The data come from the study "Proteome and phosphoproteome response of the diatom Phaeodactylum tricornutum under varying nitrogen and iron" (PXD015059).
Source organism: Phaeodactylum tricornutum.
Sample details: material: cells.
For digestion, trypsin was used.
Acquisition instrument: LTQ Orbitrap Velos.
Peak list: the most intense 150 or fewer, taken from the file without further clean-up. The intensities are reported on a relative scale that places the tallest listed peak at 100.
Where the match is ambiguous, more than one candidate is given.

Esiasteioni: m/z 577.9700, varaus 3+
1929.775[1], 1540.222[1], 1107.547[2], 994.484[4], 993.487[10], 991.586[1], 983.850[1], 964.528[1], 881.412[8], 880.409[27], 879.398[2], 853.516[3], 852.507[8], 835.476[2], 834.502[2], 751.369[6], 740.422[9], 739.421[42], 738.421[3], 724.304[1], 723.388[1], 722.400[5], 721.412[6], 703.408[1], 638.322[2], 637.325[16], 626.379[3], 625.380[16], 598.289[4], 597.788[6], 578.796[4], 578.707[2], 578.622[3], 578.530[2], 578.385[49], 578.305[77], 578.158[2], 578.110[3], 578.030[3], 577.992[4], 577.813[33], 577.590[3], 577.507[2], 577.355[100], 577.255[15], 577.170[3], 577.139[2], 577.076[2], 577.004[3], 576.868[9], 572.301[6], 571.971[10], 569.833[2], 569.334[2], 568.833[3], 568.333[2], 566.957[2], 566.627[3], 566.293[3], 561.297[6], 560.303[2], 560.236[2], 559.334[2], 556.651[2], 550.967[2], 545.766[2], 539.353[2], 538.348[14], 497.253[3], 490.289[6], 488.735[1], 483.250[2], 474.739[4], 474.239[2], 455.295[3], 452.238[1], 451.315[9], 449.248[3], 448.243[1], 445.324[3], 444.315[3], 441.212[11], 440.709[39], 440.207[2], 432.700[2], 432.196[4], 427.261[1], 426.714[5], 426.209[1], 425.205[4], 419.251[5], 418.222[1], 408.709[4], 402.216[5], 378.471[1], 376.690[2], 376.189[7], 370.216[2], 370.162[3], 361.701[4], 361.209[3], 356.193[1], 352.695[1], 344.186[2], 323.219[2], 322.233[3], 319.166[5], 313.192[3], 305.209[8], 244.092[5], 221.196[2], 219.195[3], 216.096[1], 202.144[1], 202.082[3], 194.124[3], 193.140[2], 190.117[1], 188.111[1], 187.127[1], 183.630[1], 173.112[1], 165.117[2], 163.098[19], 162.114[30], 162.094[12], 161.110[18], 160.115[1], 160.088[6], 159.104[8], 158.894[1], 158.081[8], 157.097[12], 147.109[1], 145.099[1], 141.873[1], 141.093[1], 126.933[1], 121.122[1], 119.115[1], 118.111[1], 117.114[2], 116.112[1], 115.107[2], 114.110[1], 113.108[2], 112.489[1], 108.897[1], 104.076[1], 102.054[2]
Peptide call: (itraq8)-NAM(ox)NEINSSK(itraq8) [0.90]
Mods: an iTRAQ 8-plex tag on the N-terminus, oxidation on M3 and an iTRAQ 8-plex tag on K10
Calculated monoisotopic mass: 1730.9083 Da
Precursor mass error: -11.6 ppm
Share of listed intensity explained: 28%
Backbone bonds with an ion: 9 of 9
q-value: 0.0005
Observed mass: 1730.888 Da
Fragment matches: 739.42 (y4) | 880.41 (b5) | 637.33 (b3) | 625.38 (y3) | 538.35 (y2) | 571.97 (prec-18(3+)) | 993.49 (b6) | 451.32 (y1) | 740.42 (y4+i) | 852.51 (y5) | 305.21 (intact tag) | 881.41 (b5+i) | 751.37 (b4) | 572.30 (prec-18(3+)+i) | 721.41 (y4-18) | 490.29 (b2) | 722.40 (y4-17) | 419.25 (b1) | 994.48 (b6+i) | 361.70 (y4-17(2+)) | 313.19 (y3(2+)) | 361.21 (y4-18(2+)) | 626.38 (y3+i) | 853.52 (y5+i) | 370.22 (y4(2+)) | 102.05 (E immonium) | 539.35 (y2+i) | 835.48 (y5-17) | 115.11 (tag reporter) | 113.11 (tag reporter) | 117.11 (tag reporter) | 1107.55 (b7) | 834.50 (y5-18) | 116.11 (tag reporter) | 964.53 (y6-17) | 114.11 (tag reporter) | 119.12 (tag reporter) | 118.11 (tag reporter) | 121.12 (tag reporter)